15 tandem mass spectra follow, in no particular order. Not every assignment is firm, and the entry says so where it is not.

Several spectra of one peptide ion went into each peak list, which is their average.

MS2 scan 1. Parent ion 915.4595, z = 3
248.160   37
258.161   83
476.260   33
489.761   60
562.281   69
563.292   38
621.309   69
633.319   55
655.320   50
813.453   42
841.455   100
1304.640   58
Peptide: ARDVTGQLHFDSLGLDSWLAGQETK (strong)
Explained intensity: 73% | From protein: Bifunctional NAD(P)H-hydrate repair enzyme Nnr (nnr, P31806)
What each peak is:
248.160   37 (y2+)
258.161   83 (?)
476.260   33 (?)
489.761   60 (b9++)
562.281   69 (y5+)
563.292   38 (b10++)
621.309   69 (?)
633.319   55 (y6+)
655.320   50 (b12-H2O++)
813.453   42 (a8+)
841.455   100 (b8+)
1304.640   58 (y12+)

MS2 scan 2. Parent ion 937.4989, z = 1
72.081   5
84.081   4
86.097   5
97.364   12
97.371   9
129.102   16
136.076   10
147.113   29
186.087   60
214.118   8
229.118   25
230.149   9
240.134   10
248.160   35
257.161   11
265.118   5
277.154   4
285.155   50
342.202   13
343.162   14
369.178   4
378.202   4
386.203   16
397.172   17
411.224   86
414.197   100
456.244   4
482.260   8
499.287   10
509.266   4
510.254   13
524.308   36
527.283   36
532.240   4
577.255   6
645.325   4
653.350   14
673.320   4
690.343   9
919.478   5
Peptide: ANVEIYTK (very strong)
Explained intensity: 91% | From protein: Glutaredoxin 3 (grxC, P0AC62)
What each peak is:
72.081   5 (Imm-V)
84.081   4 (Imm-K-NH3)
86.097   5 (Imm-L/I)
97.364   12 (?)
97.371   9 (?)
129.102   16 (y1-H2O+)
136.076   10 (Imm-Y)
147.113   29 (y1+)
186.087   60 (b2+)
214.118   8 (internal NV)
229.118   25 (internal VE)
230.149   9 (y2-H2O+)
240.134   10 (?)
248.160   35 (y2+)
257.161   11 (a3+)
265.118   5 (internal YT)
277.154   4 (internal IY)
285.155   50 (b3+)
342.202   13 (internal VEI)
343.162   14 (internal NVE)
369.178   4 (?)
378.202   4 (internal IYT)
386.203   16 (a4+)
397.172   17 (b4-NH3+)
411.224   86 (y3+)
414.197   100 (b4+)
456.244   4 (internal NVEI)
482.260   8 (?)
499.287   10 (a5+)
509.266   4 (b5-H2O+)
510.254   13 (b5-NH3+)
524.308   36 (y4+)
527.283   36 (b5+)
532.240   4 (?)
577.255   6 (?)
645.325   4 (?)
653.350   14 (y5+)
673.320   4 (b6-NH3+)
690.343   9 (b6+)
919.478   5 (?)

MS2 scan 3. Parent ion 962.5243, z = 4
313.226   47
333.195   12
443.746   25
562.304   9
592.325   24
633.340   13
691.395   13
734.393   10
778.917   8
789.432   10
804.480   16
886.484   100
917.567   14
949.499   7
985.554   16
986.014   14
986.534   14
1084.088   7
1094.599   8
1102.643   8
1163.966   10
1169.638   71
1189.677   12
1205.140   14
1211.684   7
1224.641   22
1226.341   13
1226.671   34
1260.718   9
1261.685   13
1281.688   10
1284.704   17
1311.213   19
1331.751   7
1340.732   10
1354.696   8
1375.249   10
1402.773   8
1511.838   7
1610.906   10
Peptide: AVGLPEIQVIRDLFEGLVNQNEKGEIVPGVATQWK (strong)
Explained intensity: 50% | From protein: Periplasmic murein peptide-binding protein MppA (mppA, P77348)
What each peak is:
313.226   47 (?)
333.195   12 (y2+)
443.746   25 (y8++)
562.304   9 (y4+)
592.325   24 (?)
633.340   13 (y5+)
691.395   13 (?)
734.393   10 (?)
778.917   8 (?)
789.432   10 (y7+)
804.480   16 (?)
886.484   100 (y8+)
917.567   14 (?)
949.499   7 (y17++)
985.554   16 (y9+)
986.014   14 (?)
986.534   14 (?)
1084.088   7 (y20++)
1094.599   8 (?)
1102.643   8 (?)
1163.966   10 (?)
1169.638   71 (y31+++)
1189.677   12 (?)
1205.140   14 (?)
1211.684   7 (?)
1224.641   22 (?)
1226.341   13 (y33+++)
1226.671   34 (y33+++ 13C)
1260.718   9 (?)
1261.685   13 (?)
1281.688   10 (?)
1284.704   17 (y12+)
1311.213   19 (?)
1331.751   7 (?)
1340.732   10 (?)
1354.696   8 (?)
1375.249   10 (b25++)
1402.773   8 (?)
1511.838   7 (?)
1610.906   10 (?)

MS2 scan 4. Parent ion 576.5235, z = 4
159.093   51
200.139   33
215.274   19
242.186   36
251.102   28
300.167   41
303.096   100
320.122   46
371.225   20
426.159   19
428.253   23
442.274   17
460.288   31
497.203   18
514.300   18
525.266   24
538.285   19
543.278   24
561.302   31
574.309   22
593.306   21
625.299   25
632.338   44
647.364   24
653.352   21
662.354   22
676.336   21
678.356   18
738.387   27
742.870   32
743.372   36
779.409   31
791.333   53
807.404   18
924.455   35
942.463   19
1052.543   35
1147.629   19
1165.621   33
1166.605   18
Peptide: DAERFGDVGADTLGHIAEAC[Carbamidomethyl]AK (weak)
What each peak is:
159.093   51 (?)
200.139   33 (y2-H2O+)
215.274   19 (?)
242.186   36 (?)
251.102   28 (?)
300.167   41 (?)
303.096   100 (?)
320.122   46 (?)
371.225   20 (?)
426.159   19 (?)
428.253   23 (?)
442.274   17 (?)
460.288   31 (?)
497.203   18 (?)
514.300   18 (?)
525.266   24 (?)
538.285   19 (?)
543.278   24 (y16+++)
561.302   31 (?)
574.309   22 (?)
593.306   21 (?)
625.299   25 (?)
632.338   44 (?)
647.364   24 (?)
653.352   21 (?)
662.354   22 (?)
676.336   21 (?)
678.356   18 (?)
738.387   27 (?)
742.870   32 (?)
743.372   36 (?)
779.409   31 (?)
791.333   53 (b7+)
807.404   18 (?)
924.455   35 (?)
942.463   19 (?)
1052.543   35 (y10-NH3+)
1147.629   19 (?)
1165.621   33 (?)
1166.605   18 (?)

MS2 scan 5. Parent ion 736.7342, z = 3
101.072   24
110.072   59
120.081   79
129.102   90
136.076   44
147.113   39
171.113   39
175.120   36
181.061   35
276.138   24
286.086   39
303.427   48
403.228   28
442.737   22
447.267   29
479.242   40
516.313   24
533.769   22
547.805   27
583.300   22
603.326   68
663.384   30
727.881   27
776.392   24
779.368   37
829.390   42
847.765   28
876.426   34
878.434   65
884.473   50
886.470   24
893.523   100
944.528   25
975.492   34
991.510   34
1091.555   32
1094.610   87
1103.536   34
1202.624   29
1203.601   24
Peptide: DKLM[Oxidation]ASHPGLVVELVPMVTR (strong)
Explained intensity: 19% | From protein: Porphobilinogen deaminase (hemC, P06983)
What each peak is:
101.072   24 (?)
110.072   59 (Imm-H)
120.081   79 (?)
129.102   90 (?)
136.076   44 (?)
147.113   39 (?)
171.113   39 (?)
175.120   36 (y1+)
181.061   35 (?)
276.138   24 (?)
286.086   39 (?)
303.427   48 (?)
403.228   28 (?)
442.737   22 (?)
447.267   29 (?)
479.242   40 (?)
516.313   24 (?)
533.769   22 (b10++)
547.805   27 (?)
583.300   22 (b11++)
603.326   68 (y5+)
663.384   30 (?)
727.881   27 (?)
776.392   24 (?)
779.368   37 (?)
829.390   42 (?)
847.765   28 (?)
876.426   34 (?)
878.434   65 (b8-H2O+)
884.473   50 (?)
886.470   24 (?)
893.523   100 (?)
944.528   25 (y8+)
975.492   34 (?)
991.510   34 (?)
1091.555   32 (?)
1094.610   87 (?)
1103.536   34 (?)
1202.624   29 (?)
1203.601   24 (?)

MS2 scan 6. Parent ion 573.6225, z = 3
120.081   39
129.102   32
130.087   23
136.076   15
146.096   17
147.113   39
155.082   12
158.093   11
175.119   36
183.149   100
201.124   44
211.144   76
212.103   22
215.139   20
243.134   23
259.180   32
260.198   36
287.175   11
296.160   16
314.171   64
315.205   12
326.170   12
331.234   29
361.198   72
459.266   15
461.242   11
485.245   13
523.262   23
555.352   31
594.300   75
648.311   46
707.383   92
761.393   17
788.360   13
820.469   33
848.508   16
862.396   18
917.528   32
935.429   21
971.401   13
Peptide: ATGLPTATNMIATDWR (strong)
Explained intensity: 17% | From protein: Glucarate dehydratase (gudD, P0AES2)
What each peak is:
120.081   39 (?)
129.102   32 (?)
130.087   23 (?)
136.076   15 (?)
146.096   17 (?)
147.113   39 (?)
155.082   12 (b2-H2O+)
158.093   11 (y1-NH3+)
175.119   36 (y1+)
183.149   100 (?)
201.124   44 (?)
211.144   76 (?)
212.103   22 (b3-H2O+)
215.139   20 (?)
243.134   23 (?)
259.180   32 (?)
260.198   36 (?)
287.175   11 (?)
296.160   16 (?)
314.171   64 (?)
315.205   12 (?)
326.170   12 (?)
331.234   29 (?)
361.198   72 (y2+)
459.266   15 (?)
461.242   11 (?)
485.245   13 (?)
523.262   23 (?)
555.352   31 (?)
594.300   75 (?)
648.311   46 (y5+)
707.383   92 (?)
761.393   17 (y6+)
788.360   13 (?)
820.469   33 (?)
848.508   16 (?)
862.396   18 (?)
917.528   32 (?)
935.429   21 (?)
971.401   13 (?)

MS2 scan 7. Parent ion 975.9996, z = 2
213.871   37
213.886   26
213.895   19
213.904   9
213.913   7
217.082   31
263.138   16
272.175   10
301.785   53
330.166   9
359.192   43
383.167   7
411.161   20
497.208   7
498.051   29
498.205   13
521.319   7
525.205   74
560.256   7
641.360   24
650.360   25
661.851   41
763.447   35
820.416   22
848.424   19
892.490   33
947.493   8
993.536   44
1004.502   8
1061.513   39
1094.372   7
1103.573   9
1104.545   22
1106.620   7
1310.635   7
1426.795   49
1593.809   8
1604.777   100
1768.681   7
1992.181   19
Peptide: ASDHNPLLVEFSPGKPDK (strong)
Explained intensity: 29% | From protein: UPF0294 protein YafD (yafD, P0A8U2)
What each peak is:
213.871   37 (?)
213.886   26 (?)
213.895   19 (?)
213.904   9 (?)
213.913   7 (?)
217.082   31 (?)
263.138   16 (?)
272.175   10 (?)
301.785   53 (?)
330.166   9 (?)
359.192   43 (y3+)
383.167   7 (a4+)
411.161   20 (b4+)
497.208   7 (a5+)
498.051   29 (?)
498.205   13 (?)
521.319   7 (?)
525.205   74 (b5+)
560.256   7 (?)
641.360   24 (y6+)
650.360   25 (?)
661.851   41 (?)
763.447   35 (?)
820.416   22 (?)
848.424   19 (b8+)
892.490   33 (?)
947.493   8 (b9+)
993.536   44 (?)
1004.502   8 (y9+)
1061.513   39 (?)
1094.372   7 (?)
1103.573   9 (y10+)
1104.545   22 (?)
1106.620   7 (?)
1310.635   7 (b12+)
1426.795   49 (y13+)
1593.809   8 (?)
1604.777   100 (?)
1768.681   7 (?)
1992.181   19 (?)

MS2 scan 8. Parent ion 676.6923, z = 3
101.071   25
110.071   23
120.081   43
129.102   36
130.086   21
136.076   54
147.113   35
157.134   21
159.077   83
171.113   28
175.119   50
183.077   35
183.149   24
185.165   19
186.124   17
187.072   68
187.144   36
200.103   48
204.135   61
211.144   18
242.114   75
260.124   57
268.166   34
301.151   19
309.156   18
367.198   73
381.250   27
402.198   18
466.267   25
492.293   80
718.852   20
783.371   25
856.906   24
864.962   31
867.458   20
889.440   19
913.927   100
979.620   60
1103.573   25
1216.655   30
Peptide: DAIPTQSVLTITSNVVYGK and a sodium ion in place of a proton (+21.982 Da), position not fixed by the fragments (strong)
From protein: Formate acetyltransferase 1 (pflB, P09373)
What each peak is:
101.071   25 (Imm-Q)
110.071   23 (?)
120.081   43 (?)
129.102   36 (?)
130.086   21 (?)
136.076   54 (Imm-Y)
147.113   35 (?)
157.134   21 (?)
159.077   83 (a2+)
171.113   28 (?)
175.119   50 (?)
183.077   35 (?)
183.149   24 (?)
185.165   19 (?)
186.124   17 (?)
187.072   68 (b2+)
187.144   36 (?)
200.103   48 (?)
204.135   61 (?)
211.144   18 (?)
242.114   75 (?)
260.124   57 (?)
268.166   34 (?)
301.151   19 (internal SNV)
309.156   18 (?)
367.198   73 (?)
381.250   27 (?)
402.198   18 (internal TSNV)
466.267   25 (?)
492.293   80 (?)
718.852   20 (?)
783.371   25 (?)
856.906   24 (?)
864.962   31 (y16++)
867.458   20 (?)
889.440   19 (y8+)
913.927   100 (?)
979.620   60 (?)
1103.573   25 (y10+)
1216.655   30 (y11+)

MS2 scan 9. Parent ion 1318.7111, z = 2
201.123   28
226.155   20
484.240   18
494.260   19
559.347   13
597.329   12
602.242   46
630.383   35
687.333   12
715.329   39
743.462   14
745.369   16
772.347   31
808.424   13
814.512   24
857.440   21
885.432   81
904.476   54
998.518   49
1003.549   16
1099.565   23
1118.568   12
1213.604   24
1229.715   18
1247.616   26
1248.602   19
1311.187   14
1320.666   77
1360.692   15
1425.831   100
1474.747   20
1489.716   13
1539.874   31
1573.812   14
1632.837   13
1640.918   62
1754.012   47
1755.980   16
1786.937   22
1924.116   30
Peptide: C[Pyro-carbamidomethyl]PKAC[Carbamidomethyl]IGIITNPVNTTVAIAAEVLK (strong)
Explained intensity: 32% | From protein: Malate dehydrogenase (mdh, P61889)
What each peak is:
201.123   28 (?)
226.155   20 (?)
484.240   18 (?)
494.260   19 (?)
559.347   13 (y5+)
597.329   12 (?)
602.242   46 (?)
630.383   35 (y6+)
687.333   12 (?)
715.329   39 (?)
743.462   14 (y7+)
745.369   16 (?)
772.347   31 (?)
808.424   13 (?)
814.512   24 (y8+)
857.440   21 (?)
885.432   81 (?)
904.476   54 (?)
998.518   49 (?)
1003.549   16 (?)
1099.565   23 (?)
1118.568   12 (?)
1213.604   24 (?)
1229.715   18 (y12+)
1247.616   26 (?)
1248.602   19 (?)
1311.187   14 (?)
1320.666   77 (?)
1360.692   15 (?)
1425.831   100 (y14+)
1474.747   20 (?)
1489.716   13 (?)
1539.874   31 (y15+)
1573.812   14 (?)
1632.837   13 (?)
1640.918   62 (y16+)
1754.012   47 (y17+)
1755.980   16 (?)
1786.937   22 (?)
1924.116   30 (y19+)

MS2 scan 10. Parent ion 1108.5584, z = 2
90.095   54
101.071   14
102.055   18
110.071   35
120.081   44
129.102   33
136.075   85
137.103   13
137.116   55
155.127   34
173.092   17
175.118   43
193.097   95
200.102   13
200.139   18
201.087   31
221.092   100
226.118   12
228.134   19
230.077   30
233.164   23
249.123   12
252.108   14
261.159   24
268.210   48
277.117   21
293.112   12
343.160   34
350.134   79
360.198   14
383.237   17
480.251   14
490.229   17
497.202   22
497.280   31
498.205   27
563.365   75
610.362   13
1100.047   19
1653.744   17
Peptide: AQREYASFTQEQVDKIFR (weak)
What each peak is:
90.095   54 (?)
101.071   14 (Imm-Q)
102.055   18 (Imm-E)
110.071   35 (?)
120.081   44 (Imm-F)
129.102   33 (?)
136.075   85 (Imm-Y)
137.103   13 (?)
137.116   55 (?)
155.127   34 (?)
173.092   17 (?)
175.118   43 (y1+)
193.097   95 (?)
200.102   13 (b2+)
200.139   18 (?)
201.087   31 (?)
221.092   100 (?)
226.118   12 (?)
228.134   19 (?)
230.077   30 (?)
233.164   23 (?)
249.123   12 (?)
252.108   14 (?)
261.159   24 (?)
268.210   48 (?)
277.117   21 (?)
293.112   12 (?)
343.160   34 (internal QVD)
350.134   79 (?)
360.198   14 (?)
383.237   17 (?)
480.251   14 (?)
490.229   17 (?)
497.202   22 (?)
497.280   31 (?)
498.205   27 (?)
563.365   75 (y4+)
610.362   13 (?)
1100.047   19 (p-NH3++)
1653.744   17 (b14+)

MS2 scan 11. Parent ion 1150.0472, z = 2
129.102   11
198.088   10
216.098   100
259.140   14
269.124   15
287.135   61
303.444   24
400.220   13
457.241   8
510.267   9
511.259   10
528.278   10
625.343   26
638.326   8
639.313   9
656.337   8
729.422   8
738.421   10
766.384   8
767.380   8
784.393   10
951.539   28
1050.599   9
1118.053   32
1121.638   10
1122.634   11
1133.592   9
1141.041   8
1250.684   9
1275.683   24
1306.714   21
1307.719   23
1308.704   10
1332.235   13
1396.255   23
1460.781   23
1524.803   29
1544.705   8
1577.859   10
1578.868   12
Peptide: C[Pyro-carbamidomethyl]KLEGAIAEAEQQGEAALNDAK (weak)
What each peak is:
129.102   11 (y1-H2O+)
198.088   10 (?)
216.098   100 (?)
259.140   14 (?)
269.124   15 (?)
287.135   61 (?)
303.444   24 (?)
400.220   13 (?)
457.241   8 (?)
510.267   9 (?)
511.259   10 (?)
528.278   10 (?)
625.343   26 (?)
638.326   8 (?)
639.313   9 (?)
656.337   8 (?)
729.422   8 (?)
738.421   10 (?)
766.384   8 (?)
767.380   8 (?)
784.393   10 (?)
951.539   28 (?)
1050.599   9 (?)
1118.053   32 (?)
1121.638   10 (?)
1122.634   11 (?)
1133.592   9 (?)
1141.041   8 (p-H2O++)
1250.684   9 (?)
1275.683   24 (?)
1306.714   21 (?)
1307.719   23 (?)
1308.704   10 (?)
1332.235   13 (?)
1396.255   23 (?)
1460.781   23 (?)
1524.803   29 (?)
1544.705   8 (y15+)
1577.859   10 (?)
1578.868   12 (?)

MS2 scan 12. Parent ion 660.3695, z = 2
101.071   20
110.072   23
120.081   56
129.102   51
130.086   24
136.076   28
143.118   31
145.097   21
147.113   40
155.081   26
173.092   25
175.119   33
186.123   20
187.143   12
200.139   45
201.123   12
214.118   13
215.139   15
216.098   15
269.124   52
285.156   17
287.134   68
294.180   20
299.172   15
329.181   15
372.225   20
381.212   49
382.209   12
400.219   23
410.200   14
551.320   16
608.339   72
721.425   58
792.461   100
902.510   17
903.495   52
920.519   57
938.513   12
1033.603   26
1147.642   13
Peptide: ATNLQALGGISFK (very strong)
Explained intensity: 79% | From protein: tRNA-modifying protein YgfZ (ygfZ, P0ADE8)
What each peak is:
101.071   20 (Imm-Q)
110.072   23 (?)
120.081   56 (Imm-F)
129.102   51 (y1-H2O+)
130.086   24 (y1-NH3+)
136.076   28 (?)
143.118   31 (?)
145.097   21 (a2+)
147.113   40 (y1+)
155.081   26 (b2-H2O+)
173.092   25 (b2+)
175.119   33 (?)
186.123   20 (?)
187.143   12 (?)
200.139   45 (?)
201.123   12 (internal IS)
214.118   13 (?)
215.139   15 (?)
216.098   15 (internal TN)
269.124   52 (b3-H2O+)
285.156   17 (?)
287.134   68 (b3+)
294.180   20 (y2+)
299.172   15 (internal ALGG)
329.181   15 (internal TNL)
372.225   20 (a4+)
381.212   49 (y3+)
382.209   12 (b4-H2O+)
400.219   23 (b4+)
410.200   14 (?)
551.320   16 (y5+)
608.339   72 (y6+)
721.425   58 (y7+)
792.461   100 (y8+)
902.510   17 (y9-H2O+)
903.495   52 (y9-NH3+)
920.519   57 (y9+)
938.513   12 (?)
1033.603   26 (y10+)
1147.642   13 (y11+)

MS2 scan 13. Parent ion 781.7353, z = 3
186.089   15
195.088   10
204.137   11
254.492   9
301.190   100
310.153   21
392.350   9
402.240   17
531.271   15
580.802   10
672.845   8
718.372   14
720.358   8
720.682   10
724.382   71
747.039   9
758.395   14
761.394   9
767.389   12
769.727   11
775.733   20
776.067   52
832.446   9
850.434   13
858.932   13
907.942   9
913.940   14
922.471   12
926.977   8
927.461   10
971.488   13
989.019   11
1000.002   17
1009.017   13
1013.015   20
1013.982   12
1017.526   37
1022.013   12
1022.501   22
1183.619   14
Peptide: ATHGNSLSHRVPGSIGQNQTPGK (strong)
Explained intensity: 70% | From protein: Large ribosomal subunit protein uL3 (rplC, P60438)
What each peak is:
186.089   15 (internal GQ)
195.088   10 (internal HG)
204.137   11 (y2+)
254.492   9 (?)
301.190   100 (y3+)
310.153   21 (b3+)
392.350   9 (?)
402.240   17 (y4+)
531.271   15 (b10++)
580.802   10 (b11++)
672.845   8 (?)
718.372   14 (?)
720.358   8 (?)
720.682   10 (?)
724.382   71 (y21+++)
747.039   9 (?)
758.395   14 (?)
761.394   9 (?)
767.389   12 (?)
769.727   11 (?)
775.733   20 (p-H2O+++)
776.067   52 (p-NH3+++)
832.446   9 (?)
850.434   13 (b17++)
858.932   13 (?)
907.942   9 (?)
913.940   14 (?)
922.471   12 (?)
926.977   8 (?)
927.461   10 (?)
971.488   13 (b19++)
989.019   11 (y19++)
1000.002   17 (?)
1009.017   13 (y20-NH3++)
1013.015   20 (b20-H2O++)
1013.982   12 (?)
1017.526   37 (y20++)
1022.013   12 (b20++)
1022.501   22 (b20++ 13C)
1183.619   14 (y12+)

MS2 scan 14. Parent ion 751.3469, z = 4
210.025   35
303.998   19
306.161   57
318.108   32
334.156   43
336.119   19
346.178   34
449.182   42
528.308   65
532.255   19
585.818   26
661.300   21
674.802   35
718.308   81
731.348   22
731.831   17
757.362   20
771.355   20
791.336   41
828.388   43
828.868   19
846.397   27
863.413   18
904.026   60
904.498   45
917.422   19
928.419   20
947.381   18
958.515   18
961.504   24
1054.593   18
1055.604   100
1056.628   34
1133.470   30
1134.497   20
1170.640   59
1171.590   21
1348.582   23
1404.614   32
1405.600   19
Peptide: DAERFGDVGADTLGHIAEAC[Carbamidomethyl]AKGEADNGR (strong)
Explained intensity: 40% | From protein: Phosphopentomutase (deoB, P0A6K6)
What each peak is:
210.025   35 (?)
303.998   19 (?)
306.161   57 (?)
318.108   32 (?)
334.156   43 (?)
336.119   19 (?)
346.178   34 (y3+)
449.182   42 (?)
528.308   65 (?)
532.255   19 (y5+)
585.818   26 (?)
661.300   21 (y6+)
674.802   35 (y13++)
718.308   81 (y7+)
731.348   22 (y14++)
731.831   17 (?)
757.362   20 (?)
771.355   20 (b15++)
791.336   41 (b7+)
828.388   43 (y16++)
828.868   19 (?)
846.397   27 (y8+)
863.413   18 (b17++)
904.026   60 (?)
904.498   45 (?)
917.422   19 (y9+)
928.419   20 (?)
947.381   18 (?)
958.515   18 (?)
961.504   24 (?)
1054.593   18 (?)
1055.604   100 (?)
1056.628   34 (?)
1133.470   30 (b11+)
1134.497   20 (b22-NH3++)
1170.640   59 (?)
1171.590   21 (b23++)
1348.582   23 (y13+)
1404.614   32 (b14+)
1405.600   19 (b28-H2O++)

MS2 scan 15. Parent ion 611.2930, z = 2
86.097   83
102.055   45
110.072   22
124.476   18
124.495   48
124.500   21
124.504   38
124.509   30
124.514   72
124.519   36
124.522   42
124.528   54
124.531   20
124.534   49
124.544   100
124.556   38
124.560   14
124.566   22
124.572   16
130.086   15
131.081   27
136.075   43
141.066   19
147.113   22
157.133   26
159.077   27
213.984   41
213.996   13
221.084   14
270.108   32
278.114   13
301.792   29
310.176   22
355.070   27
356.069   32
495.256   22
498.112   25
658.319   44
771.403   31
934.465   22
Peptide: ASEYIYNAYK (very strong)
Explained intensity: 35% | From protein: Bifunctional aldehyde-alcohol dehydrogenase AdhE (adhE, P0A9Q7)
What each peak is:
86.097   83 (Imm-L/I)
102.055   45 (Imm-E)
110.072   22 (?)
124.476   18 (?)
124.495   48 (?)
124.500   21 (?)
124.504   38 (?)
124.509   30 (?)
124.514   72 (?)
124.519   36 (?)
124.522   42 (?)
124.528   54 (?)
124.531   20 (?)
124.534   49 (?)
124.544   100 (?)
124.556   38 (?)
124.560   14 (?)
124.566   22 (?)
124.572   16 (?)
130.086   15 (y1-NH3+)
131.081   27 (a2+)
136.075   43 (Imm-Y)
141.066   19 (b2-H2O+)
147.113   22 (y1+)
157.133   26 (?)
159.077   27 (b2+)
213.984   41 (?)
213.996   13 (?)
221.084   14 (?)
270.108   32 (b3-H2O+)
278.114   13 (?)
301.792   29 (?)
310.176   22 (y2+)
355.070   27 (?)
356.069   32 (?)
495.256   22 (y4+)
498.112   25 (?)
658.319   44 (y5+)
771.403   31 (y6+)
934.465   22 (y7+)

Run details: Sample organism: Escherichia coli. Peptides were fragmented with HCD.